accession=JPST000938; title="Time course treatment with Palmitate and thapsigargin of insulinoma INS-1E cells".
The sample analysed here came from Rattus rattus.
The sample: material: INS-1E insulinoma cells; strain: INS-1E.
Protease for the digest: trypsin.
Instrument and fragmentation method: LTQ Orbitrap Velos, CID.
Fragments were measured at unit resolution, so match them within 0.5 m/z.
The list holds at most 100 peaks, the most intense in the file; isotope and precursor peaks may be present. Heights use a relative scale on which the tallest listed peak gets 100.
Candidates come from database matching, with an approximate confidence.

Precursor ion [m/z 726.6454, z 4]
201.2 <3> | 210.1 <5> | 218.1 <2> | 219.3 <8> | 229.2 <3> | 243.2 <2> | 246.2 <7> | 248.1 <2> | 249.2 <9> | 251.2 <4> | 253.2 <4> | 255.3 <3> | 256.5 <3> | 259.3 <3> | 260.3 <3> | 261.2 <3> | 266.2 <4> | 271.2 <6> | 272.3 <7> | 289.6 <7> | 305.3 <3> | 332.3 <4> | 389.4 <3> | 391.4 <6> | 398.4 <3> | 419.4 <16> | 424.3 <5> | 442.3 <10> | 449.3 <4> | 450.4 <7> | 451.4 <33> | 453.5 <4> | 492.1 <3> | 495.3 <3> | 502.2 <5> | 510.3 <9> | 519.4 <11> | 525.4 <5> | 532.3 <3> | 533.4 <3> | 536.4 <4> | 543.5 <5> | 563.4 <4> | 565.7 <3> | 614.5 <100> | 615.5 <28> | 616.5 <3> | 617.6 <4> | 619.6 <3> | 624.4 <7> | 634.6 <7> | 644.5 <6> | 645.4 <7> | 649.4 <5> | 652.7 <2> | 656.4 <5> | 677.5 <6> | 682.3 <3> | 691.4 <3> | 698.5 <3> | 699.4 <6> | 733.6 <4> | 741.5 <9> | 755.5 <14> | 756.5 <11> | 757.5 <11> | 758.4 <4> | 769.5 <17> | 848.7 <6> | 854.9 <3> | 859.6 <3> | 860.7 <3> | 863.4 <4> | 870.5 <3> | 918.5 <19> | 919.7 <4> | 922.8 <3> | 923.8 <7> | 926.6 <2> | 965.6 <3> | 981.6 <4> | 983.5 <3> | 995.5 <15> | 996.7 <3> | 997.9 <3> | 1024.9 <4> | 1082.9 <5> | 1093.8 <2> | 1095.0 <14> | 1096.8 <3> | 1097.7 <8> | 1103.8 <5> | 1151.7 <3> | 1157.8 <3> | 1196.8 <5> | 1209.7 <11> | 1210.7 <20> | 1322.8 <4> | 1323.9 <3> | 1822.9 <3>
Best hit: (+304.21)-TIDVDFVDINVGC(+57.02)PIDLVYK(+304.21)
Confidence: very high, 99%
Calculated monoisotopic mass: 2902.5612 Da | Backbone bonds with an ion: 9 of 19 | Order taken from the database: T1-I2, D5-F6, V7-D8, N10-G12, C13-V18
Labelled peaks:
451.4,y1
519.4,b2
614.5,y2
615.5,y2 iso1
634.6,b3
656.4,y8^2
733.6,b4
995.5,b6
1209.7,b8
1322.8,b9
1323.9,b9 iso1